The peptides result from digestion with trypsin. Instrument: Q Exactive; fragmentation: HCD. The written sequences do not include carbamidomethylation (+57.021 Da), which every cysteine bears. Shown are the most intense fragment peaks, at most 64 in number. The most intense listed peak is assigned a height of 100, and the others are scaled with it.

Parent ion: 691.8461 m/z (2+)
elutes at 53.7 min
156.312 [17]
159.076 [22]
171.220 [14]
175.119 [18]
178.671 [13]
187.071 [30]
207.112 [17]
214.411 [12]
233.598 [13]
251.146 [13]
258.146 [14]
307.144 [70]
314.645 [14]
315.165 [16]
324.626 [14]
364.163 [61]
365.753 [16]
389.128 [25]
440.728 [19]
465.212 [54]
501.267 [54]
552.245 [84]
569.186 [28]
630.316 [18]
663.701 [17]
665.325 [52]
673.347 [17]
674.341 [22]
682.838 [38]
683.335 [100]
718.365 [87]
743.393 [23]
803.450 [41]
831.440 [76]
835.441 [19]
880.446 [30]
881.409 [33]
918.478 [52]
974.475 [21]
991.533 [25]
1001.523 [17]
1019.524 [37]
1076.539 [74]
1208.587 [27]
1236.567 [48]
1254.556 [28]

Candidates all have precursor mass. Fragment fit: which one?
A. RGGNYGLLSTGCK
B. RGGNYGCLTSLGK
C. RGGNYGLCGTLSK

A, that is, RGGNYGLLSTGCK. Matched fragment ions of the b and y series: 12 for A, 2 for B and 4 for C.

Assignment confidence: confident
Fragment assignments:
683.335: parent-NH3++
718.365: b7
552.245: y5
831.440: b8
1076.539: b11
307.144: y2
364.163: y3
501.267: b10-H2O++
465.212: y4
918.478: b9
665.325: y6
1236.567: b12
803.450: a8
682.838: parent-H2O++
1019.524: b10
1208.587: y12-H2O
991.533: a10
159.076: internal TG
835.441: y8
1001.523: b10-H2O